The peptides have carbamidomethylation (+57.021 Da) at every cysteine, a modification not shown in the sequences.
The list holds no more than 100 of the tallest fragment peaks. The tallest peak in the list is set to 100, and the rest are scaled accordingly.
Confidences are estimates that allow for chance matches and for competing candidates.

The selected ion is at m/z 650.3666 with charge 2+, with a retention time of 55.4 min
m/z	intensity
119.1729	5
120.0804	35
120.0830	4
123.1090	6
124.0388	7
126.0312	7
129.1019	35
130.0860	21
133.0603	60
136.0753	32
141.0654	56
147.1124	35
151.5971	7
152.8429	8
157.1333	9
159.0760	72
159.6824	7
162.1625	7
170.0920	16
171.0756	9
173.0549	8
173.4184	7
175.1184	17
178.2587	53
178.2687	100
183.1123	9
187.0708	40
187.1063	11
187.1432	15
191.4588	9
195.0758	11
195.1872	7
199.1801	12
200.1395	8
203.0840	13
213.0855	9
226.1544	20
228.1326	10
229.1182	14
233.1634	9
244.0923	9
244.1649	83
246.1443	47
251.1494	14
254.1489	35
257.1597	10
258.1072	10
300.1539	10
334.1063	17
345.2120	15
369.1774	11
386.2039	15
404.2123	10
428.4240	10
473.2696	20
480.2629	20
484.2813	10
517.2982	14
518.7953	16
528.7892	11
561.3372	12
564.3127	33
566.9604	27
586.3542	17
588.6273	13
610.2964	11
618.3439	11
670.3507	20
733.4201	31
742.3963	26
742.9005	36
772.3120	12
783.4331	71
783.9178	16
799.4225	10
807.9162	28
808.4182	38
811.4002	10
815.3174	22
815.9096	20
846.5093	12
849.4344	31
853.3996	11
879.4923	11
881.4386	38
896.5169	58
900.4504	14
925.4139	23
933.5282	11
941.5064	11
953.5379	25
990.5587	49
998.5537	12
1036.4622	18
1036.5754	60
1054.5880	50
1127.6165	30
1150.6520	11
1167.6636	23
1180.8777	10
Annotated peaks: 133.06 [y1]; 228.13 [y2-H2O]; 229.12 [y2-NH3]; 246.14 [y2]; 257.16 [b2]; 300.15 [int(LGE)]; 386.20 [y4-H2O]; 404.21 [y4]; 484.28 [b4]; 517.30 [y5]; 518.80 [b10-H2O^2]; 670.35 [b6]; 742.40 [y7-NH3]; 783.43 [b7]; 799.42 [y8-NH3]; 879.49 [b8-NH3]; 896.52 [b8]; 953.54 [b9]; 1036.58 [b10-H2O]; 1054.59 [b10]; 1150.65 [b11-NH3]; 1167.66 [b11]
Candidate sequences:
1. KQNLGELIGTLN (prob. 99%)
PTMs: none; Monoisotopic mass: 1298.7194 Da; Precursor mass error: -0.6 ppm; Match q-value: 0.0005; Termini: one end was not made by the enzyme

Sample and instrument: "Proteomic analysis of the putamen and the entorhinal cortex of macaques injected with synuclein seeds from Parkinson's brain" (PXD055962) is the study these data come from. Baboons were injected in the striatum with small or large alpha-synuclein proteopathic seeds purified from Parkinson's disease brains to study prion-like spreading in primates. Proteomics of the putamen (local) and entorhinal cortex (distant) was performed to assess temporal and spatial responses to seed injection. Sample conditions: organism: Papio (baboon). Protease for the digest: trypsin. Spectra from Orbitrap Fusion Lumos, fragmentation method HCD.